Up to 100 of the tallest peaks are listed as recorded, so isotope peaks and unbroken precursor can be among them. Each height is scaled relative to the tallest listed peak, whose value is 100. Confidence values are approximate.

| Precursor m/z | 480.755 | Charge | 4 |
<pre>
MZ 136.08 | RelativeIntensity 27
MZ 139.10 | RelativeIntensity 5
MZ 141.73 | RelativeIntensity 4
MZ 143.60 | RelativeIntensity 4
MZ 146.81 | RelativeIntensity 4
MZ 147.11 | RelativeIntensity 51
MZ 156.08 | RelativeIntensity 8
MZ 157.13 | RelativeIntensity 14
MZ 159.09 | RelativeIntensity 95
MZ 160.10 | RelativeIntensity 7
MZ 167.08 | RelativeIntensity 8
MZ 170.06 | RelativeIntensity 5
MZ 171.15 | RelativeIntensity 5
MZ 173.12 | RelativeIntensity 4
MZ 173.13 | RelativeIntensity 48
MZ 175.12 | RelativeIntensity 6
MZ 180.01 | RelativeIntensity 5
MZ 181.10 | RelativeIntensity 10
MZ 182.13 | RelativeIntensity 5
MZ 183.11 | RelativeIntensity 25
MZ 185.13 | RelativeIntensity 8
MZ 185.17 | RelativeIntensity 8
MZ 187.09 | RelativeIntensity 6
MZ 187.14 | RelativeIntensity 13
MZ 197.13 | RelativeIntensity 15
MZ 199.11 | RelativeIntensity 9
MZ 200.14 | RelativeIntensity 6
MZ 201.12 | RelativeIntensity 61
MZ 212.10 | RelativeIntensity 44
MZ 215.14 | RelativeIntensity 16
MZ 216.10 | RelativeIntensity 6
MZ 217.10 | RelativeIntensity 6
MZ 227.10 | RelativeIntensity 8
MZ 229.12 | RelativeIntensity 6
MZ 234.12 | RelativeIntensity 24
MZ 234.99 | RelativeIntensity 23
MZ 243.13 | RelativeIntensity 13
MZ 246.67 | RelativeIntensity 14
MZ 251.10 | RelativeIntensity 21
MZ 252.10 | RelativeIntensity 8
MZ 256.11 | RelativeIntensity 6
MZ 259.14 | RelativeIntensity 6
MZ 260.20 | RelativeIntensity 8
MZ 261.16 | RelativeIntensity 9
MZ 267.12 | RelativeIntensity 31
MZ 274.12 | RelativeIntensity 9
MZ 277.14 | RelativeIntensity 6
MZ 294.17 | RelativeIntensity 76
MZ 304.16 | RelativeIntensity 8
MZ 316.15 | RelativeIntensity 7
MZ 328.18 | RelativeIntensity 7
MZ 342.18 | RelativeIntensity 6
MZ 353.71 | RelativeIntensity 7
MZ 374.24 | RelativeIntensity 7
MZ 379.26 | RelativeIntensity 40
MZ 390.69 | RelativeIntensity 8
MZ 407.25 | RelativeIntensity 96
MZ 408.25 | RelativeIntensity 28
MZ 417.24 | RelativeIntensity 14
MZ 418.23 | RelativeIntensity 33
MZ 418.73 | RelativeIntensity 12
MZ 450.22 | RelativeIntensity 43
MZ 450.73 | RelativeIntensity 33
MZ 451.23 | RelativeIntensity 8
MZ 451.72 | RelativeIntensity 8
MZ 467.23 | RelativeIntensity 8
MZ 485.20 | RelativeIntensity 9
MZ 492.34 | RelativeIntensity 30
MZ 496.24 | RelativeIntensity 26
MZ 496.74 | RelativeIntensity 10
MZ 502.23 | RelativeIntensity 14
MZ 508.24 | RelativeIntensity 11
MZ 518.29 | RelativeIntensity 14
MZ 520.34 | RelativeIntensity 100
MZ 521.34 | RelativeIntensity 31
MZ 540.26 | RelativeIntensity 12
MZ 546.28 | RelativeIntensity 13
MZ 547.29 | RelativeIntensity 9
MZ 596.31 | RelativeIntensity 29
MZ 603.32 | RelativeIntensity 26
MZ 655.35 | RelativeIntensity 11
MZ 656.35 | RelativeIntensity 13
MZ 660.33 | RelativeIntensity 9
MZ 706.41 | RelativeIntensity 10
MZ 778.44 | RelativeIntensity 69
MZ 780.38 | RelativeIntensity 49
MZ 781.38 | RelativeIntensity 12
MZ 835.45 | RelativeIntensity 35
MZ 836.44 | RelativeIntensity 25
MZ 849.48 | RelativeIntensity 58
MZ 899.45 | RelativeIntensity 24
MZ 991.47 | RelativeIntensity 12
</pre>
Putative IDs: {"RHILWSIDPM(+15.99)HGNTVK": "99%"}
Modifications: oxidation on M10; Chemical formula: C85H134N26O23S; Cleavages seen: 8 of 15; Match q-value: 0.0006; Precursor neutral mass: 1918.991 Da; Order not fixed by the main ion series: R1-H2, S6-D8, P9-M10, G12-V15
Ions assigned: y1 (147.11), imm(W) (159.09), imm(W) isotope (160.10), b2-NH3 (277.14), b2 (294.17), internal-SID (316.15), y6^2 (328.18), b5^2 (353.71), a3 (379.26), b3 (407.25), b3 isotope (408.25), y8-CH4SO^2 (418.23), y8-CH4SO^2 isotope (418.73), y8^2 (450.22), y8^2 isotope (450.73), y8^2 2nd isotope (451.23), a4 (492.34), internal-WSID (502.23), y5 (518.29), b4 (520.34), b4 isotope (521.34), y6 (655.35), b5 (706.41), y8-CH4SO (835.45), y8-CH4SO isotope (836.44), y8 (899.45)

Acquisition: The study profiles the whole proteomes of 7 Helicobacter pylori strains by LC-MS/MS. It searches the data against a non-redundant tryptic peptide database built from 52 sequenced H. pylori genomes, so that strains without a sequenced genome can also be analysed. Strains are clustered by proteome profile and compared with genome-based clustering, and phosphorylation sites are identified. Sample details: organism: Helicobacter pylori. Enzymatic digestion was performed using trypsin.